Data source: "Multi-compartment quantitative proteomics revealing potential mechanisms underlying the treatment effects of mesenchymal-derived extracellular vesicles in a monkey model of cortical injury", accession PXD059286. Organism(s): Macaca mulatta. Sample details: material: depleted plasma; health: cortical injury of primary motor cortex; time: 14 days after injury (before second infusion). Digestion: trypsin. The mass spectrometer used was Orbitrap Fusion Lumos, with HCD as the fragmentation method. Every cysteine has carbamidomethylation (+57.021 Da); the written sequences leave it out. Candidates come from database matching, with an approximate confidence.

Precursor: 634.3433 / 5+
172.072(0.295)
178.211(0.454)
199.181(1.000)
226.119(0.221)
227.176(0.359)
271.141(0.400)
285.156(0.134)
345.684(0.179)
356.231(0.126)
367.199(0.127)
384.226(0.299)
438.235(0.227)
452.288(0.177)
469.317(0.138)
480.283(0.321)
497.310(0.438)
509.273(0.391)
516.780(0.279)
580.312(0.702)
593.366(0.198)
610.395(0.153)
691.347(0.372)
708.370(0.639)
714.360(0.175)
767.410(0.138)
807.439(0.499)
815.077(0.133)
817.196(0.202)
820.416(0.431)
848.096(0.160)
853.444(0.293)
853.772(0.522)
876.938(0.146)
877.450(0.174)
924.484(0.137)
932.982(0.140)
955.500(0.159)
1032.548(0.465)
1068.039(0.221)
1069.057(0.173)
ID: LLGNVLVCVLAHHFGKEFTPQVQAAYQK, 0.90
Mods: only the fixed ones; Chemical formula: C146H227N39O38S; Monoisotopic mass: 3166.6750 Da; Cleavages seen: 10 of 27; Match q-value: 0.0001; Residues the ladder does not order: G3-V5, C8-T19, P20-Q21, Y26-K28
What each peak is:
199.181 → a2
580.312 → y5
708.370 → y6
853.772 → y22^3 isotope
807.439 → y7
1032.548 → y9
497.310 → b5
820.416 → y21^3
271.141 → int GNV
509.273 → y4
691.347 → y6-NH3
227.176 → b2
480.283 → b5-NH3
384.226 → int LGNV
172.072 → int GN
853.444 → y22^3
516.780 → y9^2
438.235 → y3
226.119 → int PQ
593.366 → b6-NH3
610.395 → b6
469.317 → a5
285.156 → int LGN